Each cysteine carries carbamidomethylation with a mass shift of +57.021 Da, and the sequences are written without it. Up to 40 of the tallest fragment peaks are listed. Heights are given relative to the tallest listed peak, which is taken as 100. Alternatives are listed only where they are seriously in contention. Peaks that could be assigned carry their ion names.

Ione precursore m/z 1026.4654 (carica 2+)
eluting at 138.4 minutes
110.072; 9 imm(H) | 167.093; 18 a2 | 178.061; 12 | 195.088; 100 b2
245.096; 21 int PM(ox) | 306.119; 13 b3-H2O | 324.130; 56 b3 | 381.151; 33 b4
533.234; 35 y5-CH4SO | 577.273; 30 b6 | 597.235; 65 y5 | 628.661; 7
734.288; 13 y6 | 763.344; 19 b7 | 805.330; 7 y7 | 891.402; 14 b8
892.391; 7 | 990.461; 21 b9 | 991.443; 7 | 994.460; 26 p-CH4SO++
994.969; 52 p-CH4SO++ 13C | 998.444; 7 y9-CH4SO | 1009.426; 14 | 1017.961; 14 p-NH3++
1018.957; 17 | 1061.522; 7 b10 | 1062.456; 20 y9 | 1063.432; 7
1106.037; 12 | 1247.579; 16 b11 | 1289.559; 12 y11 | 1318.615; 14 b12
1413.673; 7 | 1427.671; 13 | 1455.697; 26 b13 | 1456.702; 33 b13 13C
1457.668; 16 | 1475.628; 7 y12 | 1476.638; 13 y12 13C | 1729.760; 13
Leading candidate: GHEGPVWQVAWAHPM(ox)YGN
Estimated probability: 99%
Mods: oxidation on M15 | Elemental formula: C94H126N26O25S | Monoisotopic mass: 2050.9108 Da | Intensity explained: 84% | Bond coverage: 11 of 17 | Neutral mass: 2050.916 Da | Order not fixed by the main ion series: G1-H2, P5-V6, P14-N18

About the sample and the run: Biological source: Homo sapiens. Dissociation method: HCD.